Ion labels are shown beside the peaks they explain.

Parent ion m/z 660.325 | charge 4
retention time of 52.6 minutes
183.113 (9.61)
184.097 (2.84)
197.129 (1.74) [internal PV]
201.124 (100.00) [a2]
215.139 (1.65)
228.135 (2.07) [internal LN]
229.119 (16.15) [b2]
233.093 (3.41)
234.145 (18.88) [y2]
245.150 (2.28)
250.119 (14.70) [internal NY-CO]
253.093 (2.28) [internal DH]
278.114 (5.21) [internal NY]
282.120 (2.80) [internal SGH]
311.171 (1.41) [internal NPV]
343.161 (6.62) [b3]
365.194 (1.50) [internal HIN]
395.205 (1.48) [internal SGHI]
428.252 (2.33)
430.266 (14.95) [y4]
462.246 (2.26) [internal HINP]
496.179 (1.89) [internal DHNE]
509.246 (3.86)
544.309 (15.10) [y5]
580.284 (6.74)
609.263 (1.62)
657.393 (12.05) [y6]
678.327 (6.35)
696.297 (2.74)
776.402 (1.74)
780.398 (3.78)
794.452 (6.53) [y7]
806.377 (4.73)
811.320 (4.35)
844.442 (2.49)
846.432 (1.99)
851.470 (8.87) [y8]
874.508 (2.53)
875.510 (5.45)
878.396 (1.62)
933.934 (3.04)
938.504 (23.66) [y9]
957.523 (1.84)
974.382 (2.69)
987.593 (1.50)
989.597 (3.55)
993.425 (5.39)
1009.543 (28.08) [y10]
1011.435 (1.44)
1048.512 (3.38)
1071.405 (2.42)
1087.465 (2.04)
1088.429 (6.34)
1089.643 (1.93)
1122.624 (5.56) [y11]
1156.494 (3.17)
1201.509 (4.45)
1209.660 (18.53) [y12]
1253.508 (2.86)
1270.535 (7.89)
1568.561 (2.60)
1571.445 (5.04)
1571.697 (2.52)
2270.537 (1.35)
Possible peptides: {"DLNYDSLDHNEISIASGHINPVSK": 0.99}
Elemental formula: C113H176N32O41 | Bonds covered: 12 of 23 | Observed mass: 2637.271 Da | Residues the ladder does not order: D1-L2, Y4-I12, P21-V22, S23-K24

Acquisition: Origin (species): Schistosoma mansoni. Recorded for this sample: material: esophageal fragment; time: adult, 45 days after mouse infection. The proteins had been digested by trypsin.